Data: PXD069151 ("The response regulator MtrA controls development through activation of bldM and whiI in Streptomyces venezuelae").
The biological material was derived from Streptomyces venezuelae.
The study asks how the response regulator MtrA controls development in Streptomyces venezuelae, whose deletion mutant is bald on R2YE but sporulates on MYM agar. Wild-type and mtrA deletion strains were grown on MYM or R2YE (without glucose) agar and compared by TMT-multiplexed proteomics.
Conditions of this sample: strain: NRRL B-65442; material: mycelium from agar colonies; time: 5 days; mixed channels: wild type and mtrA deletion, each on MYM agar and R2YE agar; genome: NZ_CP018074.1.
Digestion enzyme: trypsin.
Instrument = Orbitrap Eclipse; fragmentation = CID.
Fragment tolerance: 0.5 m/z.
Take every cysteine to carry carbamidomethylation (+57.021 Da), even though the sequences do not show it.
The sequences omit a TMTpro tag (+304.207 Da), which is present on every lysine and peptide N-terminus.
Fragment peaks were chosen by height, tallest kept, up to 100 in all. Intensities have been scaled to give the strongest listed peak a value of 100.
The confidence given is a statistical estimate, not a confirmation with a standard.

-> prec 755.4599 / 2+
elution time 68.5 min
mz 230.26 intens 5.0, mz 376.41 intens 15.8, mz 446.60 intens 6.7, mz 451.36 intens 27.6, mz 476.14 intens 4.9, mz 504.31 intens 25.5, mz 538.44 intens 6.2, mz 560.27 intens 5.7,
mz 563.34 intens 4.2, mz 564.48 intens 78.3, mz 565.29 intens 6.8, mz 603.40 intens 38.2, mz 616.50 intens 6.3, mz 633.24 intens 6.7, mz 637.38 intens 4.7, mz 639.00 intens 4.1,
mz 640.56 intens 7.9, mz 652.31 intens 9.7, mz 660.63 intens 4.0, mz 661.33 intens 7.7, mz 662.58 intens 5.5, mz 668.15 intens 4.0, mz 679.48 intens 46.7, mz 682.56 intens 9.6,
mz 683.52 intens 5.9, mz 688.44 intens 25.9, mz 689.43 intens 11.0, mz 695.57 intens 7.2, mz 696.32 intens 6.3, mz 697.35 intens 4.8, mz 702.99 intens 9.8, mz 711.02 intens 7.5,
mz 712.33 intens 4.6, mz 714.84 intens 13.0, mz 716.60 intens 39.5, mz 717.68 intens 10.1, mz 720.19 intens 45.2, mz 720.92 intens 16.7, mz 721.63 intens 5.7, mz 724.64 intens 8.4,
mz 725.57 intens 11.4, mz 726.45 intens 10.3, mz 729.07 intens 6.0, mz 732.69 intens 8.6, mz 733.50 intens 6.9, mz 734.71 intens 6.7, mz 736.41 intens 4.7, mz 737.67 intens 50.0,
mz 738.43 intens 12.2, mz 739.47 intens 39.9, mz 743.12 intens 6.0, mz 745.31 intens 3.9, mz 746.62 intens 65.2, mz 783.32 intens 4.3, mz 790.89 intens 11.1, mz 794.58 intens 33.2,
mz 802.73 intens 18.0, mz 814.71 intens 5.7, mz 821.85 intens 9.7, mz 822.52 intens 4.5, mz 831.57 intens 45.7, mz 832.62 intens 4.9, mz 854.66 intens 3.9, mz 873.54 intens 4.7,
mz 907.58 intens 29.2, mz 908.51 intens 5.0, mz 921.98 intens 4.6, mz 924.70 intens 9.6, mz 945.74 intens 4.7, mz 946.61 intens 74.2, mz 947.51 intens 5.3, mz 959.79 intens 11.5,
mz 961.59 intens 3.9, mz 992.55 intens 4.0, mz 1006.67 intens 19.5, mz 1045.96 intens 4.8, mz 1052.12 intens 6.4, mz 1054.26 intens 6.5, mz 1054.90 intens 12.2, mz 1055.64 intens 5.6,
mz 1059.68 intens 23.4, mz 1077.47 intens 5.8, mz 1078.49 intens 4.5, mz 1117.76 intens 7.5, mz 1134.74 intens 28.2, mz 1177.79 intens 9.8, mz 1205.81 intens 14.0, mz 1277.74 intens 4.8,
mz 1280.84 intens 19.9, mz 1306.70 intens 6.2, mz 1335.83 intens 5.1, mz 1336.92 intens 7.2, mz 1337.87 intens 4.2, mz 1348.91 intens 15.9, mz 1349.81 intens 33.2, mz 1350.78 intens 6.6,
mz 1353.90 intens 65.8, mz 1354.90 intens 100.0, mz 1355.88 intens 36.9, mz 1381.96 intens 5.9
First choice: AQVIDDLK
Confidence: 50%
Competing matches: AQVIDDIK 50%
Observed mass: 1508.905 Da
Fragment matches, assuming the first: 376.41 b(1)+ | 451.36 y(1)+ | 504.31 b(2)+ | 564.48 y(2)+ | 565.29 y(2)+ isotope | 603.40 b(3)+ | 679.48 y(3)+ | 716.60 b(4)+ | 717.68 b(4)+ isotope | 746.62 parent-H2O++ | 794.58 y(4)+ | 831.57 b(5)+ | 832.62 b(5)+ isotope | 907.58 y(5)+ | 908.51 y(5)+ isotope | 946.61 b(6)+ | 947.51 b(6)+ isotope | 1006.67 y(6)+ | 1059.68 b(7)+ | 1117.76 y(7)-NH3+ | 1134.74 y(7)+